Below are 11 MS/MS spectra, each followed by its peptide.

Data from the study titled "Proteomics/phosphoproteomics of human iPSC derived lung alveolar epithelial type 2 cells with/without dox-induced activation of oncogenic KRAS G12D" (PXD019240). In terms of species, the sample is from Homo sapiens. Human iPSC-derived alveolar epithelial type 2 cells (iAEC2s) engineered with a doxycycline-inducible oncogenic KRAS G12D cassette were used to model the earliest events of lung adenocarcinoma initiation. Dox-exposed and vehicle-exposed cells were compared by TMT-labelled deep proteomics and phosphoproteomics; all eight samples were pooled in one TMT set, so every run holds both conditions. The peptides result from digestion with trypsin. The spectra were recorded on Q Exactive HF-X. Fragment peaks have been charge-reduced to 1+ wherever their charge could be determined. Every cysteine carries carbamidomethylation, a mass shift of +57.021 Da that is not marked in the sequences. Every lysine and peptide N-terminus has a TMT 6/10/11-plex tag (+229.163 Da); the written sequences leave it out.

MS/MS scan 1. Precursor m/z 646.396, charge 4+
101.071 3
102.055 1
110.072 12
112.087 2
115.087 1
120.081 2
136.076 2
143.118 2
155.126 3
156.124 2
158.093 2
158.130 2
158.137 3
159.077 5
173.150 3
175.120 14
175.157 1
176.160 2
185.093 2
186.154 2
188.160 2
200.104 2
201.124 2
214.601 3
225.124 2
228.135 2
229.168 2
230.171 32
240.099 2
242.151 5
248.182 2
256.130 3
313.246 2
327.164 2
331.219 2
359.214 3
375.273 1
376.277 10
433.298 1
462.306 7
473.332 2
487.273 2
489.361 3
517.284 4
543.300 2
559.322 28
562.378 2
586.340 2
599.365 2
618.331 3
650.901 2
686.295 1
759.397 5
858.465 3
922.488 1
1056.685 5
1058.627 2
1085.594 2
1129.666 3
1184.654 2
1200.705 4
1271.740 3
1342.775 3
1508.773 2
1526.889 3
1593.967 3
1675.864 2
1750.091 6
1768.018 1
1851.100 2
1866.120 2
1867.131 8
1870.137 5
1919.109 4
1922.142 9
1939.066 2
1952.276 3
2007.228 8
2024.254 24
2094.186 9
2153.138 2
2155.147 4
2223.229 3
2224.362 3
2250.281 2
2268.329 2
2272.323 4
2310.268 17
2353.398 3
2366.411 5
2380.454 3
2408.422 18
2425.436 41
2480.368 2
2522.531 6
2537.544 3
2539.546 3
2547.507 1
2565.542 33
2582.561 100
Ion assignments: 2582.561: prec | 230.171: whole tag | 559.322: y5 | 2024.254: b12 | 175.120: y1 | 1867.131: y12-NH3 | 2007.228: b12-NH3 | 1056.685: b6 | 1526.889: y11 | 359.214: b1 | 2224.362: y16 | 331.219: a1 | 487.273: b3 | 112.087: imm. R-NH3 | 650.901: y9++ | 586.340: b4 | 158.093: y1-NH3 | 228.135: internal GAV | 102.055: imm. E
Candidate: EGAVLKPELKRDPVSTR [strong, 90%]
Mods: only the fixed ones

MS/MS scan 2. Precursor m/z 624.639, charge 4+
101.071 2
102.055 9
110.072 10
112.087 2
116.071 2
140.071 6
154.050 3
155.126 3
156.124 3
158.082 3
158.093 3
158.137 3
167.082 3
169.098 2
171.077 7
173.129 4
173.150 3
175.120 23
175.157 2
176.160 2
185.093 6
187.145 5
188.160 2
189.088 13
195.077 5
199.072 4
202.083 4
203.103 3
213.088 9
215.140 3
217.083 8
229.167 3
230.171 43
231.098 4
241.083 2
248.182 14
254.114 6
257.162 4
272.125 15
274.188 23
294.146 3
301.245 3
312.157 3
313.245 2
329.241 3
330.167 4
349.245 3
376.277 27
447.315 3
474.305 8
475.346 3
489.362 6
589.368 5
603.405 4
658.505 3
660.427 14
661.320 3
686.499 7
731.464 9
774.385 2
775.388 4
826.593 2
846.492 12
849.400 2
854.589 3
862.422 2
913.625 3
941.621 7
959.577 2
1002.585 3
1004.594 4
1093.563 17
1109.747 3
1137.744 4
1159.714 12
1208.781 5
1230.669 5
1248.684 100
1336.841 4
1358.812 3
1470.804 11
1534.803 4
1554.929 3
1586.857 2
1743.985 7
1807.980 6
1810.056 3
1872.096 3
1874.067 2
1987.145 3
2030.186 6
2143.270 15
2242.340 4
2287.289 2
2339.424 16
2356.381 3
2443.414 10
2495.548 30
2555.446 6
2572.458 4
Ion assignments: 230.171: whole tag | 2495.548: prec | 376.277: y1 | 1159.714: y6 | 102.055: imm. E | 941.621: b5 | 686.499: b2 | 1208.781: b8 | 1137.744: b7 | 1336.841: b9 | 447.315: y2 | 329.241: b1 | 854.589: b4 | 913.625: a5 | 1554.929: y10 | 301.245: a1 | 1358.812: y8 | 1109.747: a7 | 658.505: a2 | 1810.056: y13 | 826.593: a4 | 101.071: imm. Q
Candidate: VKPASPVAQPKEEAK [strong, 90%]
Mods: only the fixed ones

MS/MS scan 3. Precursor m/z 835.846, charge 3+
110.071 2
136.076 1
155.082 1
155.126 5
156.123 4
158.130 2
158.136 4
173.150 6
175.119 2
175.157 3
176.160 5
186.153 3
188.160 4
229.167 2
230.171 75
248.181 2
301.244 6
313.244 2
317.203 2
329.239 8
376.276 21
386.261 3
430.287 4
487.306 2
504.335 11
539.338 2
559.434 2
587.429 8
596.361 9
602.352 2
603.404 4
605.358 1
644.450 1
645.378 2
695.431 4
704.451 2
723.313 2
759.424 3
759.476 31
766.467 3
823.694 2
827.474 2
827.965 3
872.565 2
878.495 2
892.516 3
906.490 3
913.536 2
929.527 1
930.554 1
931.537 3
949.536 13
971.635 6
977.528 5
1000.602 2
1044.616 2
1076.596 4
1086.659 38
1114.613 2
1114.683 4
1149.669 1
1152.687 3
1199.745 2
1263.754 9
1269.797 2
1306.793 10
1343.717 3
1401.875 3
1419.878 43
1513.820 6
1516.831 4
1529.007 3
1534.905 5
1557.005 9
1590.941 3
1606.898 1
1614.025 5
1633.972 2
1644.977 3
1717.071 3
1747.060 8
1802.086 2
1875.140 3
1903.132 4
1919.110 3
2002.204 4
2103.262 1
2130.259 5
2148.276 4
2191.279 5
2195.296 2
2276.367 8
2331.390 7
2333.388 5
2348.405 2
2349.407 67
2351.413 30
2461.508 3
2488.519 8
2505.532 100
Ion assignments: 2505.532: prec | 230.171: whole tag | 1419.878: y9 | 1086.659: b6 | 759.476: b3 | 376.276: y1 | 949.536: y7 | 504.335: y2 | 1306.793: y8 | 1557.005: b8 | 587.429: b1 | 1747.060: y12 | 971.635: b5 | 2130.259: b14 | 1534.905: y10 | 1614.025: b9 | 1903.132: b12 | 2002.204: b13 | 603.404: y3 | 1919.110: y14 | 892.516: y6 | 1875.140: a12 | 1529.007: a8 | 1401.875: y9-H2O | 1199.745: b7 | 704.451: y4 | 1802.086: b11 | 559.434: a1 | 872.565: b4 | 1633.972: y11 | 487.306: y2-NH3 | 644.450: b2
Candidate: KGDIVDIKGMGTVQK [very strong, 99%]
Mods: only the fixed ones

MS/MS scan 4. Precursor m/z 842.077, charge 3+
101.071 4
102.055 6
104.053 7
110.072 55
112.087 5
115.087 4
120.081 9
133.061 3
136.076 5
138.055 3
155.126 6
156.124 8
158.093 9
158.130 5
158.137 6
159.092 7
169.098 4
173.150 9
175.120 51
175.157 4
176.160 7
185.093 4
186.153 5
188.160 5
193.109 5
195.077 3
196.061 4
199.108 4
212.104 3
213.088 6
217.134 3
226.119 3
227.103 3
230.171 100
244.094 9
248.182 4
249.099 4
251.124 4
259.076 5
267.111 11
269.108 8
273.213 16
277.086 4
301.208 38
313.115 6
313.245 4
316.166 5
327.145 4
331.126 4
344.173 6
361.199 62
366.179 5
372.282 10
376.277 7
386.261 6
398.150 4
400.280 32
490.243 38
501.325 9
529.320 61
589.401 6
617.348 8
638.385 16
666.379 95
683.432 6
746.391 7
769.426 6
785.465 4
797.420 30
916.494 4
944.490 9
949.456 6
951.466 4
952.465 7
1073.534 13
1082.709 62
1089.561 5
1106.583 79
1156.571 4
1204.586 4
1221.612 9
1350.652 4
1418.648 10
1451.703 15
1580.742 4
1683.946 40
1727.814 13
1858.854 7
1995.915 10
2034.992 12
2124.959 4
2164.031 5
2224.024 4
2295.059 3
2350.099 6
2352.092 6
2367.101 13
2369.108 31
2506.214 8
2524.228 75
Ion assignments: 230.171: whole tag | 666.379: b4 | 1106.583: y7 | 2524.228: prec | 361.199: y2 | 529.320: b3 | 110.072: imm. H | 175.120: y1 | 301.208: b1 | 490.243: y3 | 400.280: b2 | 797.420: b5 | 273.213: a1 | 638.385: a4 | 1451.703: y10 | 1073.534: b7 | 1727.814: y12 | 2034.992: b14 | 267.111: internal EH | 1418.648: b10 | 372.282: a2 | 1995.915: y14 | 944.490: b6 | 120.081: imm. F | 158.093: y1-NH3 | 501.325: a3 | 1221.612: y8 | 269.108: internal HM | 617.348: internal DGSK | 104.053: imm. M | 1858.854: y13 | 159.092: imm. W | 102.055: imm. E | 769.426: a5 | 2350.099: b16 | 344.173: y2-NH3 | 1089.561: y7-NH3 | 366.179: internal VEH | 112.087: imm. R-NH3 | 2164.031: b15 | 398.150: internal EHM | 1350.652: y9 | 916.494: a6 | 249.099: internal EH-H2O | 1204.586: y8-NH3 | 2124.959: y15 | 1156.571: b8-H2O | 1580.742: y11 | 2224.024: y16
Candidate: AVEHMFETEDGSKDEWR [very strong, 99%]
Mods: only the fixed ones

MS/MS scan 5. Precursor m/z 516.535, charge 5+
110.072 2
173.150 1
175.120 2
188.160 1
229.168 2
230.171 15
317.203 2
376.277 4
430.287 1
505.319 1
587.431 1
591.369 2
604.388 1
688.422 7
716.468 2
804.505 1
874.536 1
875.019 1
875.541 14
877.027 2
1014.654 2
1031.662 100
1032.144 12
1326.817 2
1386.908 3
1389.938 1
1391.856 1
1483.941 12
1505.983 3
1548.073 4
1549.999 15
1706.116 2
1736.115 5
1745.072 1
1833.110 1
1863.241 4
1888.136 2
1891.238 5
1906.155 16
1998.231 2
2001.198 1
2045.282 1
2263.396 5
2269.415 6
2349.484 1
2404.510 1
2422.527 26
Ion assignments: 230.171: whole tag | 688.422: y4 | 1891.238: b9 | 376.277: y1 | 1863.241: a9 | 1386.908: b7 | 591.369: y3 | 587.431: b1
Candidate: KLKTGGNFKPSQK [strong, 90%]
Mods: only the fixed ones

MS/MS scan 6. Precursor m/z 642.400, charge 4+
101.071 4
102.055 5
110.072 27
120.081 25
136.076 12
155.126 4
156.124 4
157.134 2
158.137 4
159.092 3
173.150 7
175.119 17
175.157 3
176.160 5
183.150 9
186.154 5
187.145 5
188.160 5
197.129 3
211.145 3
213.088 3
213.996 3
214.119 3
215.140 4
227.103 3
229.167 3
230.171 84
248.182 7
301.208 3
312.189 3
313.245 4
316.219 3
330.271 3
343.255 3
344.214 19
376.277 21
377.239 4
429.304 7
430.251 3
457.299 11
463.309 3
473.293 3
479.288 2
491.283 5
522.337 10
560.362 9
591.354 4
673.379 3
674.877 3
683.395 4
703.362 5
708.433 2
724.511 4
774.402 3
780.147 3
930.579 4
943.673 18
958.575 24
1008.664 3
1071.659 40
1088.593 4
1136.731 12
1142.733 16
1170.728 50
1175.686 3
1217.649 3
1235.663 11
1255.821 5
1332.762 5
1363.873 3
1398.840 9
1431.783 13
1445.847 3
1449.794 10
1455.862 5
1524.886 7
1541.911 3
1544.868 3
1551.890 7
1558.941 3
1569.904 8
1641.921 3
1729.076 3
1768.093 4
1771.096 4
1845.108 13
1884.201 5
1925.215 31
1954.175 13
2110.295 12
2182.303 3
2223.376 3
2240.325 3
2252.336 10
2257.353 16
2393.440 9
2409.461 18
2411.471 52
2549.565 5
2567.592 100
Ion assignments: 230.171: whole tag | 120.081: imm. F | 376.277: y1 | 344.214: b1 | 2110.295: y11 | 136.076: imm. Y | 457.299: b2 | 429.304: a2 | 1332.762: b7 | 1884.201: y9 | 102.055: imm. E | 101.071: imm. Q | 683.395: b4 | 2223.376: y12 | 316.219: a1 | 1445.847: b8 | 1558.941: b9 | 1008.664: y4 | 1541.911: b9-NH3 | 1363.873: y7
Candidate: NLPEYKELLQFKK [strong, 90%]
Mods: only the fixed ones

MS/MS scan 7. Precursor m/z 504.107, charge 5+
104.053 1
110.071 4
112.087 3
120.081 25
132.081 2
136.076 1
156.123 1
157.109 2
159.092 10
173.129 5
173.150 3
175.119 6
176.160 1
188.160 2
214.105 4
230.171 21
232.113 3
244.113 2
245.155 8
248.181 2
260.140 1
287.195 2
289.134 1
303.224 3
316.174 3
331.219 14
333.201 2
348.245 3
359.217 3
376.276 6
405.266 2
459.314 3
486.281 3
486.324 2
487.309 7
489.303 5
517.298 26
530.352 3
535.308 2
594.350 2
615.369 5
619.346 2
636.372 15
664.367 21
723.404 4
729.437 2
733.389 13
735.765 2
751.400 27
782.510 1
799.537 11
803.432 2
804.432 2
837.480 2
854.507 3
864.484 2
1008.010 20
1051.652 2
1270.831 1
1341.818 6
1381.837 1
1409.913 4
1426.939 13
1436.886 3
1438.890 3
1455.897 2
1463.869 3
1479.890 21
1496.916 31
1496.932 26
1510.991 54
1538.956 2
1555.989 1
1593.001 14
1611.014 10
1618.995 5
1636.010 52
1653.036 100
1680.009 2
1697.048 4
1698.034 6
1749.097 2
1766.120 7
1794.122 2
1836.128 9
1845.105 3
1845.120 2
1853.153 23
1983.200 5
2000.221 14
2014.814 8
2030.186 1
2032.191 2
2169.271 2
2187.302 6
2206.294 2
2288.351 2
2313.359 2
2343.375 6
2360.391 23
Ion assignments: 1653.036: y10 | 1636.010: y10-NH3 | 751.400: b4 | 517.298: b2 | 120.081: imm. F | 1853.153: y12 | 664.367: b3 | 230.171: whole tag | 636.372: a3 | 2000.221: y13 | 331.219: b1 | 1426.939: y8 | 733.389: b4-H2O | 799.537: y5 | 159.092: imm. W | 1836.128: y12-NH3 | 1766.120: y11 | 487.309: internal EK | 175.119: y1 | 1983.200: y13-NH3 | 489.303: a2 | 723.404: a4 | 1409.913: y8-NH3 | 854.507: internal PEKNR | 303.224: a1 | 112.087: imm. R-NH3 | 459.314: internal EK-CO | 1538.956: y9-NH3 | 864.484: b5 | 1749.097: y11-NH3 | 729.437: y14+++ | 2169.271: y14-NH3 | 157.109: y1-H2O | 782.510: y5-NH3 | 1555.989: y9
Candidate: TWFSIPEKNRPLKGR [very strong, 99%]
Mods: only the fixed ones

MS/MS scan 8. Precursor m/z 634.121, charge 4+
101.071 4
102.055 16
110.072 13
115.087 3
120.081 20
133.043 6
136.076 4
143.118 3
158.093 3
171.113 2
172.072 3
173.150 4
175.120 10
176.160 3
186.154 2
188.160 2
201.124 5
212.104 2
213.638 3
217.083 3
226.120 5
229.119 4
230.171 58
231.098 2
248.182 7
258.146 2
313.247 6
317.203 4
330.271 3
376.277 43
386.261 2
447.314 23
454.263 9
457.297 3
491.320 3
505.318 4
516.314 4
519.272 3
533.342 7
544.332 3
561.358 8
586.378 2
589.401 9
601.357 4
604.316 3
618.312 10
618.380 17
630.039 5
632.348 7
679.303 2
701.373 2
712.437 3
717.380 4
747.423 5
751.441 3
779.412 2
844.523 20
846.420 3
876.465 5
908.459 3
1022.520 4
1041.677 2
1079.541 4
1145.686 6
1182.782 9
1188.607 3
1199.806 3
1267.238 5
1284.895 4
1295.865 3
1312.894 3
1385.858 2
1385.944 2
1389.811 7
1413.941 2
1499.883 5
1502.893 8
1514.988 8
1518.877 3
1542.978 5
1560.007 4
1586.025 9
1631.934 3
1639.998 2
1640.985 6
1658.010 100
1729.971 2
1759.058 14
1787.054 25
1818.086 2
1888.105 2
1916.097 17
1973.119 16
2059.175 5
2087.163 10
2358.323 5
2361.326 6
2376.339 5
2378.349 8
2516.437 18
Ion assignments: 1658.010: b10 | 230.171: whole tag | 376.277: y1 | 1787.054: b11 | 447.314: y2 | 120.081: imm. F | 1916.097: b12 | 618.380: y4 | 1973.119: b13 | 102.055: imm. E | 1759.058: a11 | 2087.163: b14 | 1182.782: b6-NH3 | 561.358: y3 | 1514.988: a9 | 533.342: b2 | 1640.985: b10-NH3 | 1267.238: prec++ | 2059.175: a14 | 747.423: y5 | 876.465: y6 | 1542.978: b9 | 516.314: b2-NH3 | 601.357: y4-NH3 | 1284.895: a7 | 1295.865: b7-NH3 | 172.072: internal GN | 712.437: b4-NH3 | 1199.806: b6 | 544.332: y3-NH3 | 1312.894: b7 | 1888.105: a12 | 1413.941: b8 | 1385.944: a8 | 1639.998: b10-H2O | 231.098: internal TE
Candidate: FRPVLKLTEDEEGNAK [very strong, 99%]
Mods: only the fixed ones

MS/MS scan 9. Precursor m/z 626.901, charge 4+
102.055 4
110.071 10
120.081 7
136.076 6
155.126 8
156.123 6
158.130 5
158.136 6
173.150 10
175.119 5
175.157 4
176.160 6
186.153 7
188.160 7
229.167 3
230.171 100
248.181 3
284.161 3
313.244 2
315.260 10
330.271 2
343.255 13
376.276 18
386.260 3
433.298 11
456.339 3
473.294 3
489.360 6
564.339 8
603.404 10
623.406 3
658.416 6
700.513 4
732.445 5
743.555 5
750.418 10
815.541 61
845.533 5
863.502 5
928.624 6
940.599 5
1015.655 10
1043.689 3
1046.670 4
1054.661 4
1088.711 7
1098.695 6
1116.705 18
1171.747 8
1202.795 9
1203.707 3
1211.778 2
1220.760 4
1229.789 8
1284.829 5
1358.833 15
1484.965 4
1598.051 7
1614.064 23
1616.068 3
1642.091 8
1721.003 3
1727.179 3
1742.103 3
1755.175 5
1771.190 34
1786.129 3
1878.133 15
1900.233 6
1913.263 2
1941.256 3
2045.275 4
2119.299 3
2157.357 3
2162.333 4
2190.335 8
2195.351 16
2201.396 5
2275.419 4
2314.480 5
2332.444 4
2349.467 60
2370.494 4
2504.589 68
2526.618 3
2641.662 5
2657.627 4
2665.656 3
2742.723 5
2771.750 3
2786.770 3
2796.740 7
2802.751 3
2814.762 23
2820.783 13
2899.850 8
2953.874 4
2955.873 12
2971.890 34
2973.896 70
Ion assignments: 230.171: whole tag | 2504.589: prec | 376.276: y1 | 343.255: b1 | 433.298: y2 | 315.260: a1 | 750.418: y4 | 564.339: y3 | 1642.091: b8 | 1171.747: b6 | 1284.829: b7 | 1755.175: b9 | 863.502: y5 | 2162.333: y12 | 102.055: imm. E | 1220.760: y6 | 1941.256: b10 | 1043.689: b5 | 456.339: b2 | 1727.179: a9 | 1913.263: a10
Candidate: LLTKEQLKIWMGK [strong, 90%]
Mods: only the fixed ones

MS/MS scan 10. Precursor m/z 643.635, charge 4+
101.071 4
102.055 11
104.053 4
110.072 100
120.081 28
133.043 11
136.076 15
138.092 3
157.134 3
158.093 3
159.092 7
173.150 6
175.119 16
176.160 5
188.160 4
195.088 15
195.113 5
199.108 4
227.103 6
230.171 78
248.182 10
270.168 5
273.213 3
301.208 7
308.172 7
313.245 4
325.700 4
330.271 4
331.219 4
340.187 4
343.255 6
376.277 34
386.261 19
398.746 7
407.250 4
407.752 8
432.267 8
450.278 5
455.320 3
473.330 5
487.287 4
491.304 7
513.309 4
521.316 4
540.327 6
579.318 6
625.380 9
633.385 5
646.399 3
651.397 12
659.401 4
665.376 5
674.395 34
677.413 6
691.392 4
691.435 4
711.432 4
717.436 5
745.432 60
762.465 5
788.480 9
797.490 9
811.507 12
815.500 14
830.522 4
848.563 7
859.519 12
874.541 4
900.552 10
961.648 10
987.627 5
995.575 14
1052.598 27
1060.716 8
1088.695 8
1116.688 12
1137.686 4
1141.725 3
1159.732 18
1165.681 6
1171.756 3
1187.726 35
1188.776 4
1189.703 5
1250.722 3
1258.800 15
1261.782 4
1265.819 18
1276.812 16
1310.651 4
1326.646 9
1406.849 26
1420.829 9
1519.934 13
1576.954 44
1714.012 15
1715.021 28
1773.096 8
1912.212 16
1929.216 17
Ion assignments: 110.072: imm. H | 230.171: whole tag | 745.432: b5 | 1576.954: y10 | 376.277: y1 | 674.395: b4 | 1715.021: y11 isotope | 1052.598: b8 | 1406.849: y8 | 1714.012: y11 | 995.575: b7 | 1519.934: y9 | 102.055: imm. E | 961.648: y4 | 1060.716: y5 | 432.267: b2 | 491.304: y2 | 308.172: internal IHG | 848.563: y3 | 1165.681: b9 | 633.385: y13+++ | 717.436: a5 | 104.053: imm. M | 101.071: imm. Q | 1137.686: a9 | 331.219: b1 | 1188.776: y6 | 646.399: a4 | 1171.756: y6-NH3
Candidate: TTIEAIHGLMSQVIKDK [very strong, 99%]
Mods: only the fixed ones

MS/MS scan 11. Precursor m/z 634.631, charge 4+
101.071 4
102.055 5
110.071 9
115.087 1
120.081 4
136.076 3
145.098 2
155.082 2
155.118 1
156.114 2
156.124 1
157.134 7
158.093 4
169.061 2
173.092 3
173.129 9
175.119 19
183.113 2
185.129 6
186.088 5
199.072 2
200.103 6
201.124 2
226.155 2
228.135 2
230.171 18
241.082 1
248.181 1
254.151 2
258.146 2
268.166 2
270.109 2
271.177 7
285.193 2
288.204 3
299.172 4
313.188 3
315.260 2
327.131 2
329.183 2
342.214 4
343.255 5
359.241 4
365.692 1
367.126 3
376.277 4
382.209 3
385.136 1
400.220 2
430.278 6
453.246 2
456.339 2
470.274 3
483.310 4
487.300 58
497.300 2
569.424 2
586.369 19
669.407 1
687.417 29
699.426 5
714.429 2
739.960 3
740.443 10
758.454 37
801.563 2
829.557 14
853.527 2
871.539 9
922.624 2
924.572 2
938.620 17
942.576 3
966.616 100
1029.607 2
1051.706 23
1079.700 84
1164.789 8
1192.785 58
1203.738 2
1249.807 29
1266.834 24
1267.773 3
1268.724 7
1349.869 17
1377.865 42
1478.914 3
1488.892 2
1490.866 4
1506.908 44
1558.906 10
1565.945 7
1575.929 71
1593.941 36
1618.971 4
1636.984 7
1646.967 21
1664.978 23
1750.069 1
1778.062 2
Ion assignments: 966.616: b4 | 1079.700: b5 | 1575.929: b10-H2O | 487.300: y5 | 1192.785: b6 | 1506.908: b9 | 1377.865: b8 | 758.454: y8 | 1593.941: b10 | 1249.807: b7 | 687.417: y7 | 1051.706: a5 | 1664.978: b11 | 1646.967: b11-H2O | 586.369: y6 | 175.119: y1 | 230.171: whole tag | 938.620: a4 | 1349.869: a8 | 829.557: b3 | 740.443: y8-H2O | 110.071: imm. H | 871.539: y9 | 173.129: internal TV-CO | 1164.789: a6 | 1636.984: a11 | 271.177: y2-NH3 | 157.134: internal AI-CO | 1565.945: a10 | 430.278: y4 | 200.103: internal GAA | 185.129: internal AI | 186.088: internal GQ | 102.055: imm. E | 343.255: b1 | 101.071: imm. Q | 342.214: y3-NH3 | 158.093: y1-NH3 | 299.172: internal IGQ | 359.241: y3 | 942.576: y10 | 470.274: y5-NH3 | 173.092: internal AT | 313.188: internal GAAI | 1478.914: a9 | 288.204: y2 | 155.082: internal AT-H2O | 183.113: internal TV-H2O | 201.124: internal TV | 1778.062: b12 | 315.260: a1 | 1029.607: y11 | 853.527: y9-H2O | 145.098: internal AT-CO | 228.135: internal VGA | 329.183: internal ATVG | 1488.892: b9-H2O | 258.146: internal TVG | 924.572: y10-H2O | 801.563: a3 | 669.407: y7-H2O | 1750.069: a12
Candidate: LKEHIIGQESAIATVGAAIR [very strong, 99%]
Mods: only the fixed ones